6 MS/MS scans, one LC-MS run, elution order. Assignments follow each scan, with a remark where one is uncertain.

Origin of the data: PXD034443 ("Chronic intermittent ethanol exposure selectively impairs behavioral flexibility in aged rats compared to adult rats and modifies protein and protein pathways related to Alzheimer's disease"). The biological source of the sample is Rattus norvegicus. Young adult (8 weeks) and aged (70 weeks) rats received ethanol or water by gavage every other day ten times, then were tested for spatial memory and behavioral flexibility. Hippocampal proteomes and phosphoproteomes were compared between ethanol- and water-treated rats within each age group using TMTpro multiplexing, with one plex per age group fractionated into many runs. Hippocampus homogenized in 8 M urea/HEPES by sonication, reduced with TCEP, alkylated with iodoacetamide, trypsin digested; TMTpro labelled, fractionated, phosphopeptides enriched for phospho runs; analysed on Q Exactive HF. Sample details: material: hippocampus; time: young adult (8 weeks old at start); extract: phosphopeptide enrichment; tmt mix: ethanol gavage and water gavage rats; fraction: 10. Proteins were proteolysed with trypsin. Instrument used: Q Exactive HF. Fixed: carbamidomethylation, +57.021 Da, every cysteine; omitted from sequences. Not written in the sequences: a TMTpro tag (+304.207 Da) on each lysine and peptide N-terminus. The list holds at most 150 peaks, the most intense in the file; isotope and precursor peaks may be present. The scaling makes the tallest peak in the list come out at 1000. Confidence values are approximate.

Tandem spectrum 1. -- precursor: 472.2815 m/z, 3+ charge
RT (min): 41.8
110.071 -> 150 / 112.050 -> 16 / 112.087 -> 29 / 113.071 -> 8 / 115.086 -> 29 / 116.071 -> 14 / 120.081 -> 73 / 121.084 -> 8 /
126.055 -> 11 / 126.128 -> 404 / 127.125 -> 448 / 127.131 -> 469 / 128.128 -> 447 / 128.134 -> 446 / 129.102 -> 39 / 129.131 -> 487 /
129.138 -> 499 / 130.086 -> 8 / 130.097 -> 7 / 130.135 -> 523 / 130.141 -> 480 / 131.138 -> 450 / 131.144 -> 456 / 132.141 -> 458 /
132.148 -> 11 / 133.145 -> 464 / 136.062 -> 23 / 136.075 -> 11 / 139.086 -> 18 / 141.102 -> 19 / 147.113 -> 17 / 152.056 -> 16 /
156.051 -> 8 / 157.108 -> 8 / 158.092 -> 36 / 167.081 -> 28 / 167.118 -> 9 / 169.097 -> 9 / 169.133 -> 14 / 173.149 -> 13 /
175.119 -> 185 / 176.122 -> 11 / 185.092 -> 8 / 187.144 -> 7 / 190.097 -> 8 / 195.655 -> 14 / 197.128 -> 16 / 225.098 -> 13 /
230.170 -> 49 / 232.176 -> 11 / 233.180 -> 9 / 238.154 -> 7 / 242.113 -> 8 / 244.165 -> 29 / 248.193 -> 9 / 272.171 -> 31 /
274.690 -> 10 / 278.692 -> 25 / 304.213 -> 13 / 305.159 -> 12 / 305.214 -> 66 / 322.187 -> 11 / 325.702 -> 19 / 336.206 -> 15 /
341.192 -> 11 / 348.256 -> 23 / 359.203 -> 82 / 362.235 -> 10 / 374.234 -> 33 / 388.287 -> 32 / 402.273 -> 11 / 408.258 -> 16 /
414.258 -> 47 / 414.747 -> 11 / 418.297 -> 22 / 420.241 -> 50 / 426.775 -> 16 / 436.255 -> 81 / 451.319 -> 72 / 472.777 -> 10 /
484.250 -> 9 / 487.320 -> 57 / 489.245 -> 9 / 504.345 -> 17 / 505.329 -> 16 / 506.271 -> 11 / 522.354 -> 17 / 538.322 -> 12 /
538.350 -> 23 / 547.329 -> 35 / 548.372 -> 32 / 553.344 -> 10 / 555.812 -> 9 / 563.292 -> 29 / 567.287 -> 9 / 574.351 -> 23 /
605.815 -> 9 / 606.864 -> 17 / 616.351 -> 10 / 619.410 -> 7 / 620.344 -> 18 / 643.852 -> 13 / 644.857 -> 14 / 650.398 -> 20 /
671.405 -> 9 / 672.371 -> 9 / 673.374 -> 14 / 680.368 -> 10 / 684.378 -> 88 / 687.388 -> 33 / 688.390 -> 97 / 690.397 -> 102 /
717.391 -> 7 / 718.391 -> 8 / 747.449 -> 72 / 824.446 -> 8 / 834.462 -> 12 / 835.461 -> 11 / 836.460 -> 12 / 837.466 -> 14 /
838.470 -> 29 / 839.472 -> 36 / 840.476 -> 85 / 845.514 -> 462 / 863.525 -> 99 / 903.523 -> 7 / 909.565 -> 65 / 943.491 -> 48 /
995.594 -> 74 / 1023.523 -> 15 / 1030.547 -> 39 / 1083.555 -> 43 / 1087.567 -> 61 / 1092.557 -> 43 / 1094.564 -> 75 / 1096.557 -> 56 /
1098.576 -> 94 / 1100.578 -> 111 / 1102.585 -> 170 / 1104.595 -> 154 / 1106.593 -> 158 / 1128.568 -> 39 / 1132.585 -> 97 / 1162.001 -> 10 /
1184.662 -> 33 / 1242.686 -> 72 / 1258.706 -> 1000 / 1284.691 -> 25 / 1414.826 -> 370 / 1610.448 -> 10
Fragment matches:
175.119,y1
322.187,y2
506.271,y4
563.292,y5
995.594,y6
420.241,b1
426.775,b2++
909.565,b3
547.329,b5++
157.108,y1-H2O
158.092,y1-NH3
305.159,y2-NH3
489.245,y4-NH3
538.322,b5-H2O++
1414.826,precursor
112.087,immonium R-NH3
120.081,immonium F
305.214,tag ion
126.128,reporter ion
127.125,reporter ion
127.131,reporter ion
128.128,reporter ion
128.134,reporter ion
129.131,reporter ion
129.138,reporter ion
130.135,reporter ion
130.141,reporter ion
131.138,reporter ion
131.144,reporter ion
132.141,reporter ion
132.148,reporter ion
133.145,reporter ion
121.084,immonium F M+1
176.122,y1 M+1
Proposed sequence: DKGPSFR
Confidence in the match: 90%
Calculated monoisotopic mass: 1413.8225 Da; Intensity explained: 58%; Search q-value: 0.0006

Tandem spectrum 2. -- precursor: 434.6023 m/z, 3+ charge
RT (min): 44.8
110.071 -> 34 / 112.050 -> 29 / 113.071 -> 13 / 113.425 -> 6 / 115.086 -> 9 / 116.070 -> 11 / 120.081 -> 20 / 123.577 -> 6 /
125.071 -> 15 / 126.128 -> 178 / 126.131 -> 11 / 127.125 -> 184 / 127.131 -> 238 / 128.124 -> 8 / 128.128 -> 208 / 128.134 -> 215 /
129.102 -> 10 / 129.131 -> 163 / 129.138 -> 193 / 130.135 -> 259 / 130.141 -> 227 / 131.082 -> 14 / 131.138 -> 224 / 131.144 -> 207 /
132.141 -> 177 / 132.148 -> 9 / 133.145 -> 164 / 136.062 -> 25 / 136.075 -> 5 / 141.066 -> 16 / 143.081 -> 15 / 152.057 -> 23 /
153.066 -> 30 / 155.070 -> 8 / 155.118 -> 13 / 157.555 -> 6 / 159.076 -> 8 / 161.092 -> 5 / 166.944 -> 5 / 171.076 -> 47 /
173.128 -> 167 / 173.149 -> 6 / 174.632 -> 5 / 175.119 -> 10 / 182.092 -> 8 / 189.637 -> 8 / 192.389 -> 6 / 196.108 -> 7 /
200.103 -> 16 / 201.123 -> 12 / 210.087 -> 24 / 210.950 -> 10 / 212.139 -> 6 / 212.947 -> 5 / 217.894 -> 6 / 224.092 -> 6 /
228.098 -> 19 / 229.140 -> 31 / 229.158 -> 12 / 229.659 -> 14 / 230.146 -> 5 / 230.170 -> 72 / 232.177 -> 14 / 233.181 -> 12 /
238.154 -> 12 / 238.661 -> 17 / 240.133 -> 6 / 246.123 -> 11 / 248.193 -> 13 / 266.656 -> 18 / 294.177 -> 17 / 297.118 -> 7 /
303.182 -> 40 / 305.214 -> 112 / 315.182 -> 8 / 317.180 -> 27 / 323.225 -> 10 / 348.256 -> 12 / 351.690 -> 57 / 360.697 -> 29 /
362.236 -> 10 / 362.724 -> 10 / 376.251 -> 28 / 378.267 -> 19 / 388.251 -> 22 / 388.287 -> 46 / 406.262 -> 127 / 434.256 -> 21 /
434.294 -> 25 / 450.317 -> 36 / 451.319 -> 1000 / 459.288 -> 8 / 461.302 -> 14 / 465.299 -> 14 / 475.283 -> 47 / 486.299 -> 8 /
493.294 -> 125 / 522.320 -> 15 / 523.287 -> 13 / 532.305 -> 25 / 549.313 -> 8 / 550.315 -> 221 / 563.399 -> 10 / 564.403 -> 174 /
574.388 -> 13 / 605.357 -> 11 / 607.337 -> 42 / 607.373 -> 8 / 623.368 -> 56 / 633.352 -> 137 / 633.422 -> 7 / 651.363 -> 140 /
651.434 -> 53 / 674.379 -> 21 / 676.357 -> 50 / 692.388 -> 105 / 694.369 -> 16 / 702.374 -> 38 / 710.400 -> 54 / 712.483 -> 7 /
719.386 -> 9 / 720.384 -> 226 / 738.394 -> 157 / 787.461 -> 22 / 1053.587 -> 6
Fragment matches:
451.319,y1
564.403,y2
651.434,y3
406.262,b1
493.294,b2
550.315,b3
651.363,b4
738.394,b5
633.422,y3-H2O
475.283,b2-H2O
532.305,b3-H2O
633.352,b4-H2O
720.384,b5-H2O
378.267,a1
465.299,a2
522.320,a3
623.368,a4
710.400,a5
131.082,int(GT-CO)
141.066,int(GT-H2O)
159.076,int(GT)
173.128,int(SI-CO)
201.123,int(SI)
305.214,tag ion
126.128,reporter ion
126.131,reporter ion
127.125,reporter ion
127.131,reporter ion
128.124,reporter ion
128.128,reporter ion
128.134,reporter ion
129.131,reporter ion
129.138,reporter ion
130.135,reporter ion
130.141,reporter ion
131.138,reporter ion
131.144,reporter ion
132.141,reporter ion
132.148,reporter ion
133.145,reporter ion
Proposed sequence: TSGTSIK
Confidence in the match: 50%
Alternative assignments: TSGTSLK (50%)

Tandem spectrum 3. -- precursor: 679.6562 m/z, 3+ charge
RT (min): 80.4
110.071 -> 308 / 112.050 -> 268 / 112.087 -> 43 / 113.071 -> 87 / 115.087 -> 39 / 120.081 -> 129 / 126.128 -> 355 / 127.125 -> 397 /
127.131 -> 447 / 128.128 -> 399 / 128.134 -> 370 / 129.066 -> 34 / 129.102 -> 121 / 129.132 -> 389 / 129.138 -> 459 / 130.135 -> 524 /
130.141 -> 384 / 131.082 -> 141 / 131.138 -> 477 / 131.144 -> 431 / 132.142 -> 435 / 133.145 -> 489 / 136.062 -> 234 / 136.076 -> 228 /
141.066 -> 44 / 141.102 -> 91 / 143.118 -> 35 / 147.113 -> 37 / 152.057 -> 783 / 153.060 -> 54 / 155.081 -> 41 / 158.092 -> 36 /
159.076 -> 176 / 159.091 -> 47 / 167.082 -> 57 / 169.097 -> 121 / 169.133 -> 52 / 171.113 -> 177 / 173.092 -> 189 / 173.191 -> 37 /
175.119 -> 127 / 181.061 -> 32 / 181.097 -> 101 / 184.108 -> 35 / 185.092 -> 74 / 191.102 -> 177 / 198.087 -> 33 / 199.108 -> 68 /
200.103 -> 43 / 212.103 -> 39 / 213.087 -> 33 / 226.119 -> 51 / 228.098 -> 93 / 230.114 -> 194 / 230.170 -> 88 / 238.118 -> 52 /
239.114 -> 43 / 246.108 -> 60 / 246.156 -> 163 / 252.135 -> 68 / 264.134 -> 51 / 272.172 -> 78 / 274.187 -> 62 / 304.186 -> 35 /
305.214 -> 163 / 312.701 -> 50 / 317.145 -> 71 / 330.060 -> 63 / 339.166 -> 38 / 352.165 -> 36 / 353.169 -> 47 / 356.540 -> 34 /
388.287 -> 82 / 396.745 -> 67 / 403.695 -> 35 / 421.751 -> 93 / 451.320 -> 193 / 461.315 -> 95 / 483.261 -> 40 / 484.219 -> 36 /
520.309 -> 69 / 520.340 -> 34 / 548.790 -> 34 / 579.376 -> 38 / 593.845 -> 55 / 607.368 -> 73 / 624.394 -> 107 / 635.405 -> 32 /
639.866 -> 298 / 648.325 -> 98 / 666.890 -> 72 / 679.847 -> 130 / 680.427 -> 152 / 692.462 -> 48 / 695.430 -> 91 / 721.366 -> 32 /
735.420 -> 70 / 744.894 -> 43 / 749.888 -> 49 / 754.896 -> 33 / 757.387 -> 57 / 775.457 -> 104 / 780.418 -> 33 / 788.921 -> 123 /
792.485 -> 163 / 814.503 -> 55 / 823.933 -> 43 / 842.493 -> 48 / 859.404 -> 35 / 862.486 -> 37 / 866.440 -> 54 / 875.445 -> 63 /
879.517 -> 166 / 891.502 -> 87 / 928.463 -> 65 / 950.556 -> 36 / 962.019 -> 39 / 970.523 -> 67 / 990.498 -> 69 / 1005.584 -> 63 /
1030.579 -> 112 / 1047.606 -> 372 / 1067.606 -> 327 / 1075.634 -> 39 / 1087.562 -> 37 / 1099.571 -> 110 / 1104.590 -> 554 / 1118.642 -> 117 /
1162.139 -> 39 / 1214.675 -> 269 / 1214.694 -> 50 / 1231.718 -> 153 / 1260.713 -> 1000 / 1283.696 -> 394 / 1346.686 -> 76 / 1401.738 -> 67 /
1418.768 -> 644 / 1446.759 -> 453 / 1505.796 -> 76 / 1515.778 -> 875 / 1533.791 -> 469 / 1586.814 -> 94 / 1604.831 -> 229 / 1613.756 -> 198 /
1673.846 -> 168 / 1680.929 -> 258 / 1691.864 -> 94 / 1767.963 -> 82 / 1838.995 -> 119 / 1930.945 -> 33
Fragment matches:
191.102,y2
461.315,b1
695.430,b3
842.493,b4
421.751,b4++
1067.606,b6
1214.675,b7
173.092,y2-H2O
230.114,y3-H2O
317.145,y4-H2O
1283.696,b8-H3PO4
1446.759,b9-H3PO4
1533.791,b10-H3PO4
1613.756,b10-H2O
1604.831,b11-H3PO4
1691.864,b12-H3PO4
814.503,a4
228.098,int(SAS-H2O)
246.108,int(SAS)
110.071,immonium H
112.087,immonium R-NH3
120.081,immonium F
136.076,immonium Y
305.214,tag ion
126.128,reporter ion
127.125,reporter ion
127.131,reporter ion
128.128,reporter ion
128.134,reporter ion
129.132,reporter ion
129.138,reporter ion
130.135,reporter ion
130.141,reporter ion
131.138,reporter ion
131.144,reporter ion
132.142,reporter ion
133.145,reporter ion
Proposed sequence: RPHFPQFS(ph)YSASGTA
Confidence in the match: 60%
Alternative assignments: RPHFPQFSYSAS(ph)GTA (15%); RPHFPQFSYSASGT(ph)A (15%); RPHFPQFSYS(ph)ASGTA (10%)

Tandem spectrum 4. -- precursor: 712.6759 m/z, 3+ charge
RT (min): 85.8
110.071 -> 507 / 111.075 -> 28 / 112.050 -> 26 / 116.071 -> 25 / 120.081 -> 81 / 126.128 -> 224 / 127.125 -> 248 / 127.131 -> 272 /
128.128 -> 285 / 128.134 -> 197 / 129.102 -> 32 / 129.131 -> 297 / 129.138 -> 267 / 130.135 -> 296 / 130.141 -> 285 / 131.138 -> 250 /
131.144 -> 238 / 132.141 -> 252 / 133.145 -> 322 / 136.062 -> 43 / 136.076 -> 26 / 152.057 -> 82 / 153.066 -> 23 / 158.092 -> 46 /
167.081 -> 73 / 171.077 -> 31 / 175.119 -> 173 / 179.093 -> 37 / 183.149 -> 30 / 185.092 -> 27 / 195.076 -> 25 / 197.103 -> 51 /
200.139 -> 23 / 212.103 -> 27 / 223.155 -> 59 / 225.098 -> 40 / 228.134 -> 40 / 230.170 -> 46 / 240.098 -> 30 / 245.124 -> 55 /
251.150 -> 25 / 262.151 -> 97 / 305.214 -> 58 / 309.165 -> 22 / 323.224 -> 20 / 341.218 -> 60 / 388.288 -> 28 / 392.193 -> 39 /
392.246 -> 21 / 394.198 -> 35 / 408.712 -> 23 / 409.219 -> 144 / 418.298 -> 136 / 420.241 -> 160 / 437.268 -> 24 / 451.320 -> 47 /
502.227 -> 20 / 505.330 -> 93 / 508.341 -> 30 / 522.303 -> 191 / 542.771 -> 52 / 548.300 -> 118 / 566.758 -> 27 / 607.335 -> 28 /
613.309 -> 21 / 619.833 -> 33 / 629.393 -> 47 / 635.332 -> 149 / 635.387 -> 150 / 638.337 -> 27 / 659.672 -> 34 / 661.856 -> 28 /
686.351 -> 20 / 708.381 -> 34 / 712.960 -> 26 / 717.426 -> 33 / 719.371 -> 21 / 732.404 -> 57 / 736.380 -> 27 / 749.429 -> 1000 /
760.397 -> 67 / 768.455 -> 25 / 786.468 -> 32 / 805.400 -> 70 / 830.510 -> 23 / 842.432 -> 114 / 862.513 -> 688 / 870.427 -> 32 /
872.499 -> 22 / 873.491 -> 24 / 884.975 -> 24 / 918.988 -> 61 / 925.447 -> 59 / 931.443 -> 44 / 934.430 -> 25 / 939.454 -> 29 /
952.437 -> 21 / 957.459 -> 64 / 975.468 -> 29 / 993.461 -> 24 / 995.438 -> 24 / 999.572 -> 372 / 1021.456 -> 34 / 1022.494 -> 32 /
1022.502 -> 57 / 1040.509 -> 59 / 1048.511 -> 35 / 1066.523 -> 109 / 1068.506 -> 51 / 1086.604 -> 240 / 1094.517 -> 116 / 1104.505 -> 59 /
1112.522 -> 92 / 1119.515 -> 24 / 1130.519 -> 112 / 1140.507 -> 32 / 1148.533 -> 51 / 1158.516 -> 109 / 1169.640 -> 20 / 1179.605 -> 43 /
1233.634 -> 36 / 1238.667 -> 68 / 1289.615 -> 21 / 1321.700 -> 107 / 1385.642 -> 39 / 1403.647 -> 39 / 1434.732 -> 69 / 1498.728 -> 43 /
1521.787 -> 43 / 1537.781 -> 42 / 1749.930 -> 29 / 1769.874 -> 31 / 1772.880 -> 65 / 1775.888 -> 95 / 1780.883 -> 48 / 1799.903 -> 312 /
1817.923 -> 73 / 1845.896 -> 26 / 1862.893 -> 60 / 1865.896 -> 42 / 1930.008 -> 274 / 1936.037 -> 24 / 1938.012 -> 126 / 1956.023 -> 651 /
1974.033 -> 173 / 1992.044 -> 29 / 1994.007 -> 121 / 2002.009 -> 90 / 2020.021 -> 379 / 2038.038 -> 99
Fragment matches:
175.119,y1
262.151,y2
409.219,y3
522.303,y4
635.387,y5
749.429,y6
862.513,y7
999.572,y8
1086.604,y9
1233.634,y10
420.241,b1
548.300,b2
635.332,b3
736.380,b4
158.092,y1-NH3
245.124,y2-NH3
392.193,y3-NH3
732.404,y6-NH3
1169.640,y10-CH4SO
805.400,b5-H3PO4
952.437,b6-H3PO4
1289.615,b9-H3PO4
1403.647,b10-H3PO4
392.246,a1
607.335,a3
708.381,a4
1068.506,precursor++
197.103,int(SH-CO)
200.139,int(IN-CO)
223.155,int(HI-CO)
225.098,int(SH)
228.134,int(IN)
251.150,int(HI)
341.218,int(INL)
110.071,immonium H
120.081,immonium F
305.214,tag ion
126.128,reporter ion
127.125,reporter ion
127.131,reporter ion
128.128,reporter ion
128.134,reporter ion
129.131,reporter ion
129.138,reporter ion
130.135,reporter ion
130.141,reporter ion
131.138,reporter ion
131.144,reporter ion
132.141,reporter ion
133.145,reporter ion
111.075,immonium H M+1
Proposed sequence: DQSTS(ph)M(ox)SHINLLFSR
Confidence in the match: 65%
Alternative assignments: DQST(ph)SM(ox)SHINLLFSR (30%)

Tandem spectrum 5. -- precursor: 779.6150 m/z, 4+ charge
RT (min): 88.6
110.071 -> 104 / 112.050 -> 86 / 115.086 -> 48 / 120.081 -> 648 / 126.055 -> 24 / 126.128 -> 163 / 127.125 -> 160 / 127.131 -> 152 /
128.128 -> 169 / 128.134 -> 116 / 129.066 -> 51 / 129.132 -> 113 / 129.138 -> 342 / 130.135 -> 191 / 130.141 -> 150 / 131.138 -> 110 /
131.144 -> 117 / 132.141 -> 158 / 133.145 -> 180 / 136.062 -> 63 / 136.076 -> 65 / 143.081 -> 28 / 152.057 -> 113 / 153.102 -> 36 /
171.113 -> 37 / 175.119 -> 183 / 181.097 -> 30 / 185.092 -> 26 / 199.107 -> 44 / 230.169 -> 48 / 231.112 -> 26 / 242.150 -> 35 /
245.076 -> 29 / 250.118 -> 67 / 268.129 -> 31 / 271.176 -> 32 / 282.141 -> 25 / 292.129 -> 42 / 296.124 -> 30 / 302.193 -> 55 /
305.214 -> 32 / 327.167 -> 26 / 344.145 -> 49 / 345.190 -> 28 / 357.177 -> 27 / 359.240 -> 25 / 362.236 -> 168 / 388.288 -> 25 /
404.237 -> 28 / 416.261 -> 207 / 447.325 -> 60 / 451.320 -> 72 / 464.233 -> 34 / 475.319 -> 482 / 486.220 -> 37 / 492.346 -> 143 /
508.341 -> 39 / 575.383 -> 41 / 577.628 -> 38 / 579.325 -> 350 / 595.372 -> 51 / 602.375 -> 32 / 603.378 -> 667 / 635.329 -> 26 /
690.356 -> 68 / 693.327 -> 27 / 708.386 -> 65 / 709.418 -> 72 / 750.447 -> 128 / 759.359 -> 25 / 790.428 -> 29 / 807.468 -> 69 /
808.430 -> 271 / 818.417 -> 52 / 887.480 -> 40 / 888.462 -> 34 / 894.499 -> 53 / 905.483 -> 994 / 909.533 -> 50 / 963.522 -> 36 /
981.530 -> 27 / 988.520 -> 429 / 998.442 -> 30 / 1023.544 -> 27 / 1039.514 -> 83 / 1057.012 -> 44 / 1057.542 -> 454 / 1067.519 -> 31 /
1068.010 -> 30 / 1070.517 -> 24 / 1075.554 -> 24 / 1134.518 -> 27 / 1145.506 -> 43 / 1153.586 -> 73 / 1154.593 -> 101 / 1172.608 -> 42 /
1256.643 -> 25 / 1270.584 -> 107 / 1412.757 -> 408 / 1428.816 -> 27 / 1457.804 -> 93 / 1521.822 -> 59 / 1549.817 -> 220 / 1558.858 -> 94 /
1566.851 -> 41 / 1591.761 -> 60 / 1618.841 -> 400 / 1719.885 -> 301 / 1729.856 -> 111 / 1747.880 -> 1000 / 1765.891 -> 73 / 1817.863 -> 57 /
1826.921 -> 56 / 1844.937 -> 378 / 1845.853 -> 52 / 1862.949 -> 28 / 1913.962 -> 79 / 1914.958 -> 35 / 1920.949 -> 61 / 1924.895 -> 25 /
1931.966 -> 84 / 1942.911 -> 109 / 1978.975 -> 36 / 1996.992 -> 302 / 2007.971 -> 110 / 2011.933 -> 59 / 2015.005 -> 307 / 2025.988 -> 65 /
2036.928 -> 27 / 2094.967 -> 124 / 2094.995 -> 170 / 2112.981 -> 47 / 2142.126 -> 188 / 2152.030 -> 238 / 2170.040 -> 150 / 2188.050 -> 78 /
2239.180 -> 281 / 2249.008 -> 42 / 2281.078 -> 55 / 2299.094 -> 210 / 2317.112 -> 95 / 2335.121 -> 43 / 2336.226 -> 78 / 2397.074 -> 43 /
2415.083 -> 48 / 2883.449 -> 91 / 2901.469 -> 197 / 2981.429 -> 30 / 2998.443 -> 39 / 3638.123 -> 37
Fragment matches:
175.119,y1
359.240,y3
416.261,y4
579.325,y5
808.430,y7
905.483,y8
1270.584,y11
362.236,b1
475.319,b2
603.378,b3
750.447,b4
807.468,b5
894.499,b6
981.530,b7
1412.757,b10
1549.817,b11
1845.853,b13
1942.911,b14
271.176,y2-NH3
690.356,y6-NH3
887.480,y8-H2O
888.462,y8-NH3
988.520,y9-H3PO4
1075.554,y10-H3PO4
1172.608,y11-H3PO4
2036.928,y17-H3PO4
1134.518,y20-H3PO4++
2415.083,y21-H3PO4
963.522,b7-H2O
1618.841,b12-H3PO4
1747.880,b13-H3PO4
1844.937,b14-H3PO4
1924.895,b14-H2O
1931.966,b15-H3PO4
2011.933,b15-H2O
2112.981,b16-H3PO4
1145.506,b17-H2O++
447.325,a2
575.383,a3
1521.822,a11
1817.863,a13
129.066,int(GA)
171.113,int(PT-CO)
181.097,int(PT-H2O)
185.092,int(PS)
199.107,int(PT)
242.150,int(LQ)
292.129,int(QY)
327.167,int(PTQ)
110.071,immonium H
120.081,immonium F
136.076,immonium Y
305.214,tag ion
126.128,reporter ion
127.125,reporter ion
127.131,reporter ion
128.128,reporter ion
128.134,reporter ion
129.132,reporter ion
129.138,reporter ion
130.135,reporter ion
130.141,reporter ion
131.138,reporter ion
131.144,reporter ion
132.141,reporter ion
133.145,reporter ion
Proposed sequence: GLQFGSSFQRHS(ph)EPST(ph)PTQYGALR
Confidence in the match: 85%
Alternative assignments: GLQFGSSFQRHS(ph)EPS(ph)TPTQYGALR (5%)
Calculated monoisotopic mass: 3114.4286 Da; Intensity explained: 62%

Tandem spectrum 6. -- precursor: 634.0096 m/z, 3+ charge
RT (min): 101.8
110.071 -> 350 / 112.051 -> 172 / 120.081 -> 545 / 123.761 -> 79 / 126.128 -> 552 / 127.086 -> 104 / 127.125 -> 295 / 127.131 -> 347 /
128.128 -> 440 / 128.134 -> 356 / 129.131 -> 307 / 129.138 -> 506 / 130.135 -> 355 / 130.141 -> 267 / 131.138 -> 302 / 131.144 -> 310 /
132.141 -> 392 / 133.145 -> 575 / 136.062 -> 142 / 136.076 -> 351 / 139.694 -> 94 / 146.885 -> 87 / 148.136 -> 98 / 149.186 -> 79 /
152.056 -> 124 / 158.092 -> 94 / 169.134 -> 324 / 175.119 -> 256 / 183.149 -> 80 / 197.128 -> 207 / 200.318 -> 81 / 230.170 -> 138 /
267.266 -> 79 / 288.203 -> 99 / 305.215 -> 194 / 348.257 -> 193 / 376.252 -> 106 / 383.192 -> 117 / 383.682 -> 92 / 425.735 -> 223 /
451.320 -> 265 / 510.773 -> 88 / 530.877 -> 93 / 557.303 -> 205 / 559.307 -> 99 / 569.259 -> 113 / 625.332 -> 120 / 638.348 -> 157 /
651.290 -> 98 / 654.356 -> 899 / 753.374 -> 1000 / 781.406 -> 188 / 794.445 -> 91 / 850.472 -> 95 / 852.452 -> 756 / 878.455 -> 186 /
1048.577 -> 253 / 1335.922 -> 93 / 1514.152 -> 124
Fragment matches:
175.119,y1
625.332,y5
376.252,b1
638.348,b3
753.374,b4
852.452,b5
1048.577,b7
158.092,y1-NH3
348.257,a1
169.134,int(VP-CO)
197.128,int(VP)
120.081,immonium F
136.076,immonium Y
305.215,tag ion
126.128,reporter ion
127.125,reporter ion
127.131,reporter ion
128.128,reporter ion
128.134,reporter ion
129.131,reporter ion
129.138,reporter ion
130.135,reporter ion
130.141,reporter ion
131.138,reporter ion
131.144,reporter ion
132.141,reporter ion
133.145,reporter ion
Proposed sequence: AFDDVPVVQIYSSR
Confidence in the match: 99%
Calculated monoisotopic mass: 1899.0063 Da; Intensity explained: 66%; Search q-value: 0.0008